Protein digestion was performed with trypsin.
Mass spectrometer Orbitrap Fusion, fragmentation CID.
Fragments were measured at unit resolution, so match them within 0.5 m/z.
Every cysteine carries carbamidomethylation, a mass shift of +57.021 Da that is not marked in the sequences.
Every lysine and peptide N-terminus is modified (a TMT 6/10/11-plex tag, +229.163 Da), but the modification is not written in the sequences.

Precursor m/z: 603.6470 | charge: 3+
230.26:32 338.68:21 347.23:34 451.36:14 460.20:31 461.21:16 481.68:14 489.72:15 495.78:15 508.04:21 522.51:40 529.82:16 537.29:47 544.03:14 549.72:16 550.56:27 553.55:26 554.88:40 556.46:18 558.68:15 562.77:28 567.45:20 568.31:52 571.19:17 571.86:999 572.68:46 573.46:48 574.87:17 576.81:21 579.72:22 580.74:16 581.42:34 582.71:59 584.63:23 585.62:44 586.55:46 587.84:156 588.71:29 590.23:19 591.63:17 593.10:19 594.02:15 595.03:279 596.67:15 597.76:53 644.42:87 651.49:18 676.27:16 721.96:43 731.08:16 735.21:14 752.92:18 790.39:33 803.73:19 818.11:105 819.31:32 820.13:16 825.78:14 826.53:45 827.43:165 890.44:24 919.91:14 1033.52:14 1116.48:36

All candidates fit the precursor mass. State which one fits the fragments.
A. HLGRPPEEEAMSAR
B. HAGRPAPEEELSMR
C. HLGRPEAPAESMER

HLGRPEAPAESMER, candidate C.

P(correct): 99%
What each peak is: 890.44 y8; 1116.48 y10; 721.96 y13^2; 537.29 b3; 347.23 b4^2; 790.39 b5; 460.20 b6^2; 579.72 b9^2; 644.42 b10^2; 818.11 b13^2